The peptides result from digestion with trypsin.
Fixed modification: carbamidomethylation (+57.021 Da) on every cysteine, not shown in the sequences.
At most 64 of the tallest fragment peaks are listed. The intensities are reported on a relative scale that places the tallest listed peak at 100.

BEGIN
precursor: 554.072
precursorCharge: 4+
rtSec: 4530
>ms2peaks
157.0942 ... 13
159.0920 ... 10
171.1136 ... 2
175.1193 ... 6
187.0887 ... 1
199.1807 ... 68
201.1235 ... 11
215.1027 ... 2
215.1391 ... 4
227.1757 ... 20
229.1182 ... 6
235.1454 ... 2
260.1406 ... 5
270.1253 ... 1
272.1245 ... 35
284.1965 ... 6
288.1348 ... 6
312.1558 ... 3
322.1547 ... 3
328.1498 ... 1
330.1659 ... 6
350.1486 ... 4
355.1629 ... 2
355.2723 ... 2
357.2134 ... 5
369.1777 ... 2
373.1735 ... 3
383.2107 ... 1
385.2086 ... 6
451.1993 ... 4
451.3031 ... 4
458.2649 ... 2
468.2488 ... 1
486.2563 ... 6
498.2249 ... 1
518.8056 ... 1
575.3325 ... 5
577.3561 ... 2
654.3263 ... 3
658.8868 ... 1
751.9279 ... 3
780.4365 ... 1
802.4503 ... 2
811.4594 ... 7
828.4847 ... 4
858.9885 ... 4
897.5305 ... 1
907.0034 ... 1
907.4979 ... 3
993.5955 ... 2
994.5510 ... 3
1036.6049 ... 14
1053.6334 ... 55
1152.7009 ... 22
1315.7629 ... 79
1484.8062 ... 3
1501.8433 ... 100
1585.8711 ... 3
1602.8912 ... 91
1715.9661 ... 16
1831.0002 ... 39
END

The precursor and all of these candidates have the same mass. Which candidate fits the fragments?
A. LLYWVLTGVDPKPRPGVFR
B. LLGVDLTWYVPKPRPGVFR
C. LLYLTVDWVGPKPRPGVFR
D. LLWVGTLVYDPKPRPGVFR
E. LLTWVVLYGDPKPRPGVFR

LLGVDLTWYVPKPRPGVFR, listed as B.

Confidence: 99%
Fragment annotation:
| m/z | ion |
|---|---|
| 159.0920 | imm(W) |
| 171.1136 | internal LG |
| 175.1193 | y1+ |
| 199.1807 | a2+ |
| 201.1235 | internal DL-CO |
| 215.1027 | internal VD |
| 215.1391 | internal LT |
| 227.1757 | b2+ |
| 229.1182 | internal DL |
| 260.1406 | internal TW-CO |
| 270.1253 | internal TW-H2O |
| 272.1245 | internal GVD |
| 284.1965 | b3+ |
| 288.1348 | internal TW |
| 312.1558 | internal DLT-H2O |
| 322.1547 | internal WY-CO |
| 330.1659 | internal DLT |
| 350.1486 | internal WY |
| 385.2086 | internal LGVD |
| 451.1993 | internal TWY |
| 518.8056 | y9-NH3++ |
| 575.3325 | y5+ |
| 811.4594 | y7-NH3+ |
| 828.4847 | y7+ |
| 907.0034 | y15-H2O++ |
| 907.4979 | y15-NH3++ |
| 1036.6049 | y9-NH3+ |
| 1053.6334 | y9+ |
| 1152.7009 | y10+ |
| 1315.7629 | y11+ |
| 1484.8062 | y12-NH3+ |
| 1501.8433 | y12+ |
| 1585.8711 | y13-NH3+ |
| 1602.8912 | y13+ |
| 1715.9661 | y14+ |
| 1831.0002 | y15+ |